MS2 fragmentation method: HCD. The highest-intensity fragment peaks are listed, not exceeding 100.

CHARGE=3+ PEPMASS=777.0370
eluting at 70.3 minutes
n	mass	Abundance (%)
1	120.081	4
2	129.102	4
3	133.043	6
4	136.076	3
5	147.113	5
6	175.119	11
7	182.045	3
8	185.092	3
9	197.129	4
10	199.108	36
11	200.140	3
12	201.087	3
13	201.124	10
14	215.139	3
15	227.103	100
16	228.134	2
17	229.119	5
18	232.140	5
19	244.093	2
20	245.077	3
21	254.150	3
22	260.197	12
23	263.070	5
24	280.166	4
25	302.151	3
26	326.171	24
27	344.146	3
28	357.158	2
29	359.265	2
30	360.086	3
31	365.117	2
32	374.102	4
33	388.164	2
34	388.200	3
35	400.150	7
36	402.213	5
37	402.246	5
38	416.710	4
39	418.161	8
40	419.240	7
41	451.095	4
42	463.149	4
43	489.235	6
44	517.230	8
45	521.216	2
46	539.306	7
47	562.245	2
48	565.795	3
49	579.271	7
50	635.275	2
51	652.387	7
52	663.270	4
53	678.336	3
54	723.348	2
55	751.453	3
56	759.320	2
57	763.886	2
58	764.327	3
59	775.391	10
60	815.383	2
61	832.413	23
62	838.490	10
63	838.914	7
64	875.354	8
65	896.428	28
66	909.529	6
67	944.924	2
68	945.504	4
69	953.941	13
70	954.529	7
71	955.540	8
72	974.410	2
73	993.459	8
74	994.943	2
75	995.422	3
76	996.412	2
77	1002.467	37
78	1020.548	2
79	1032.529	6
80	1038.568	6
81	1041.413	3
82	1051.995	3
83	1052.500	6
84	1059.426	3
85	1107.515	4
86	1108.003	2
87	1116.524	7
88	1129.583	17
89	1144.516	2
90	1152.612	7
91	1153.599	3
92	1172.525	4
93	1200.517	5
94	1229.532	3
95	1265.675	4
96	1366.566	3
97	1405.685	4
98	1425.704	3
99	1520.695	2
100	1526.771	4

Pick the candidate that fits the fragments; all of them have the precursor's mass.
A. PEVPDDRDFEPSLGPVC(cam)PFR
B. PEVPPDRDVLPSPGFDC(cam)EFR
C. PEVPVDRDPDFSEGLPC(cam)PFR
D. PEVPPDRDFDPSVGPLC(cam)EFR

(A)
Totals of matched b and y ions: 21 for A, 7 for B, 9 for C and 7 for D.

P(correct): 0.99
What each peak is: 227.103 b2, 1002.467 y17++, 199.108 a2, 896.428 y15++, 326.171 b3, 832.413 y7, 1129.583 y10, 953.941 y16++, 175.119 y1, 201.124 internal SL, 775.391 y6, 993.459 y17-H2O++, 838.914 y14++, 1116.524 y19++, 579.271 y4, 419.240 y3, 133.043 imm C(cam), 1052.500 y18++ iso1, 1032.529 y9, 229.119 internal EV, 1200.517 b10, 402.213 y3-NH3, 1405.685 y12, 945.504 y8, 1107.515 y19-H2O++, 416.710 y7++, 120.081 imm F, 1172.525 a10, 197.129 internal VP, 185.092 internal PS, 388.200 y6++, 678.336 y5, 1051.995 y18++, 254.150 internal GPV, 1108.003 y19-NH3++, 815.383 y7-NH3, 562.245 y4-NH3, 357.158 internal PVC(cam)